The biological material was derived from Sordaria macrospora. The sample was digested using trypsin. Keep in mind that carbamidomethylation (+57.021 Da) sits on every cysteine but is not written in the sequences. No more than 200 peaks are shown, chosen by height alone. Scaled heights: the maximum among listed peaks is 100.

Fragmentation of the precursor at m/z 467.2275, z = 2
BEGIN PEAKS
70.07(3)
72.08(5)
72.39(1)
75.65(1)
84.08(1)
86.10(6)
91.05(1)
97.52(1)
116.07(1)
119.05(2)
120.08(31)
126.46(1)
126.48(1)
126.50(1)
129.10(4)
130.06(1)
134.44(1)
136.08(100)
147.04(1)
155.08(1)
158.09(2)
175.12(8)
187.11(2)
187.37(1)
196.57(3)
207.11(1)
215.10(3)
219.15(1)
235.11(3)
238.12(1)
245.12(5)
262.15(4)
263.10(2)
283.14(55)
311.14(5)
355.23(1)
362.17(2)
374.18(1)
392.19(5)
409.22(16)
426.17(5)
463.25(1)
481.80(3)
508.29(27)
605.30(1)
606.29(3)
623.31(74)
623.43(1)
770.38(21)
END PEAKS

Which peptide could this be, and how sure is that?
YFDVFSR - high

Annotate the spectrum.
72.08 [imm(V)]; 120.08 [imm(F)]; 136.08 [imm(Y)]; 158.09 [y1-NH3]; 175.12 [y1]; 187.11 [int. DV-CO]; 207.11 [int. FS-CO]; 215.10 [int. DV]; 235.11 [int. FS]; 245.12 [y2-NH3]; 262.15 [y2]; 263.10 [int. FD]; 283.14 [a2]; 311.14 [b2]; 362.17 [int. FDV]; 392.19 [y3-NH3]; 409.22 [y3]; 426.17 [b3]; 508.29 [y4]; 606.29 [y5-NH3]; 623.31 [y5]; 770.38 [y6]